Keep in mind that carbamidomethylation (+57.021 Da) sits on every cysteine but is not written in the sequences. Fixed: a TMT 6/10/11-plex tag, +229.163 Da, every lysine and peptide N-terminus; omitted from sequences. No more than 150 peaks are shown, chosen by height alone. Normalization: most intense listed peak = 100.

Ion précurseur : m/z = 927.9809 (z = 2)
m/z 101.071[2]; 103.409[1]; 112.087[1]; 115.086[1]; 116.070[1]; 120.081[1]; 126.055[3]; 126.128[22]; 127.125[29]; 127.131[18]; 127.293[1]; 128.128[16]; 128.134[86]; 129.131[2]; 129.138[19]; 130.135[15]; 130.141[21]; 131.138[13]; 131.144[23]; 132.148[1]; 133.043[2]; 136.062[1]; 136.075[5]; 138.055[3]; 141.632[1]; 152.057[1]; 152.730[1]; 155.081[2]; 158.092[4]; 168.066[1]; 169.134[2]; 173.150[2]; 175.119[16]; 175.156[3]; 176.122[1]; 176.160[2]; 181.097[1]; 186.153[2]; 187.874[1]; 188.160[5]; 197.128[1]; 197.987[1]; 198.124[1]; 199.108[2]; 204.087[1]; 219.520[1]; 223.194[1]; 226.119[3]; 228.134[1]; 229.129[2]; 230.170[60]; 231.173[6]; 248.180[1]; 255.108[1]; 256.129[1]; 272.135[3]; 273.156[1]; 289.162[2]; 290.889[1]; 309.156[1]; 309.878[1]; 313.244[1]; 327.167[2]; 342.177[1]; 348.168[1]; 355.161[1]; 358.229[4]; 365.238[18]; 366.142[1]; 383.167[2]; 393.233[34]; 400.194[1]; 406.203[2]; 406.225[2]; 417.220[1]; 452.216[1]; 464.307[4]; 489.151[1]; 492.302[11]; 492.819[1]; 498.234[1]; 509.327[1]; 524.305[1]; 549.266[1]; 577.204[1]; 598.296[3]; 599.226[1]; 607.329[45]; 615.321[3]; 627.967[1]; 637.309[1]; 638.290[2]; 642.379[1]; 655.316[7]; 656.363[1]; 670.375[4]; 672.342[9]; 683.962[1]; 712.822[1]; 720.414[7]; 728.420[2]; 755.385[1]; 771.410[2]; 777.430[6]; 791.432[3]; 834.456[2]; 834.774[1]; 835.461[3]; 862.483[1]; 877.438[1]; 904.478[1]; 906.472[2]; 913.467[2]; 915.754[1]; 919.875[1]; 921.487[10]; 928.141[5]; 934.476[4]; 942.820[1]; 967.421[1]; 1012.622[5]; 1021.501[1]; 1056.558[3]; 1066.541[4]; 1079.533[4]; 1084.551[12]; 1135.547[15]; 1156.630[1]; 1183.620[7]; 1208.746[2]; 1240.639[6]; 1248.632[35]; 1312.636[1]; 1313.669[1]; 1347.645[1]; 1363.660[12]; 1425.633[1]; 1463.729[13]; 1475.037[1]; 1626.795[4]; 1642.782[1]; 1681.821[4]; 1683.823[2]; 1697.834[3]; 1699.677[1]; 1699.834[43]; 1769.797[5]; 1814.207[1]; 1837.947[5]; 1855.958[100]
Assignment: YVDLGGSYVGPTQNR [99%]
Molecular formula: C79[13C]4H128N21[15N]O26 | Precursor error: -0.1 ppm | Explained intensity: 68% | Source protein: Amine oxidase [flavin-containing] B (MAOB, P27338) | Protein positions: 53-67 | Precursor neutral mass: 1853.947 Da
Annotation: y1+ = 175.119, y2+ = 289.162, y3+ = 417.220, y5+ = 615.321, y6+ = 672.342, y7+ = 771.410, y8+ = 934.476, y9+ = 1021.501, y11+ = 1135.547, y12+ = 1248.632, y13+ = 1363.660, b1+ = 393.233, b2+ = 492.302, b3+ = 607.329, b4+ = 720.414, b5+ = 777.430, b6+ = 834.456, b7+ = 921.487, b8+ = 1084.551, b9+ = 1183.620, b10+ = 1240.639, y1-NH3+ = 158.092, y2-NH3+ = 272.135, y3-NH3+ = 400.194, y5-NH3+ = 598.296, y6-NH3+ = 655.316, b8-H2O+ = 1066.541, a1+ = 365.238, a2+ = 464.307, a8+ = 1056.558, GP internal = 155.081, PT-H2O internal = 181.097, PT internal = 199.108, LGG internal = 228.134, GPT internal = 256.129, PTQ-H2O internal = 309.156, PTQ internal = 327.167, Imm-Q = 101.071, Imm-R-NH3 = 112.087, Imm-Y = 136.075, cleaved tag = 230.170, reporter = 126.128, reporter = 127.125, reporter = 127.131, reporter = 128.128, reporter = 128.134, reporter = 129.131, reporter = 129.138, reporter = 130.135, reporter = 130.141, reporter = 131.138, reporter = 131.144, reporter isotope = 132.148, y1+ isotope = 176.122, cleaved tag isotope = 231.173

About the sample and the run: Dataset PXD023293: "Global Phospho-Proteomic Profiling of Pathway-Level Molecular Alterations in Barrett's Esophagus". Species of origin: Homo sapiens. Sample details: material: esophageal biopsy; multiplexed: Barrett's esophagus, paired adjacent normal and non-Barrett's control biopsies. The peptides come from proteins digested with trypsin. The instrument used was Q Exactive HF-X. Where isotope peaks gave a fragment's charge, it was converted to its singly charged m/z.